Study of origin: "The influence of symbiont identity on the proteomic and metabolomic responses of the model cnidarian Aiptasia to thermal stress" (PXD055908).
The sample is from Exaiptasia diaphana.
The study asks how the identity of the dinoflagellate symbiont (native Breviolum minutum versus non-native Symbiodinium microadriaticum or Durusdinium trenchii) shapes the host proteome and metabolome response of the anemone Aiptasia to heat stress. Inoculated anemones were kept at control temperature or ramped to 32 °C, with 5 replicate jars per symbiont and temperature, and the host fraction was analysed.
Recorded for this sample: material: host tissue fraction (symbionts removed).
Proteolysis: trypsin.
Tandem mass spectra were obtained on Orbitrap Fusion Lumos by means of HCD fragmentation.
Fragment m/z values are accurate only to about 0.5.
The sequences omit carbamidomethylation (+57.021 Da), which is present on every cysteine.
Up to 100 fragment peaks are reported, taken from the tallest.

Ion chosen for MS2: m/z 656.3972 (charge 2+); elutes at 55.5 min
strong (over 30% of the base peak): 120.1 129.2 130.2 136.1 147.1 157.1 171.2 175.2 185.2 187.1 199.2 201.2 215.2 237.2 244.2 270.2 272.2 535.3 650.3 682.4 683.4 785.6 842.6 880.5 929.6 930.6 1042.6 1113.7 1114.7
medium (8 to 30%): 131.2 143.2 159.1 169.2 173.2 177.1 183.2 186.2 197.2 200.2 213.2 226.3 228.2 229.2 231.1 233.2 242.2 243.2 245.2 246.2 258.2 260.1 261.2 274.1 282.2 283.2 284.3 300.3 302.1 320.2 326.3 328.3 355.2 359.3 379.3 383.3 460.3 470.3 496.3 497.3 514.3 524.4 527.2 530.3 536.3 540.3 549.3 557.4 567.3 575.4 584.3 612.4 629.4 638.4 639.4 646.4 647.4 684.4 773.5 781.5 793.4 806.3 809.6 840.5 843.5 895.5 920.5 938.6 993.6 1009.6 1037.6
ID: VVAISGPLDTIVK
How sure: 99%
Could also be: none
Formula: C60H106N14O18
Calculated monoisotopic mass: 1310.7810 Da
Protein match: K Homology domain-containing protein (A0A913XIN7)
Taxon: Exaiptasia diaphana
Measured neutral mass: 1310.780 Da
Residues whose order the peaks leave open: P7-L8
Fragment annotation: 929.6 y9 | 199.2 b2 | 171.2 a2 | 129.2 y1-18 | 270.2 b3 | 1113.7 y11 | 842.6 y8 | 930.6 y9 iso1 | 147.1 y1 | 1114.7 y11 iso1 | 1042.6 y10 | 785.6 y7 | 229.2 y2-17 | 355.2 a4 | 647.4 parent-18^2+ | 228.2 y2-18 | 383.3 b4 | 242.2 a3 | 843.5 y8 iso1 | 470.3 b5 | 246.2 y2 | 460.3 y4 | 359.3 y3 | 557.4 y5-18 or y11^2+ | 575.4 y5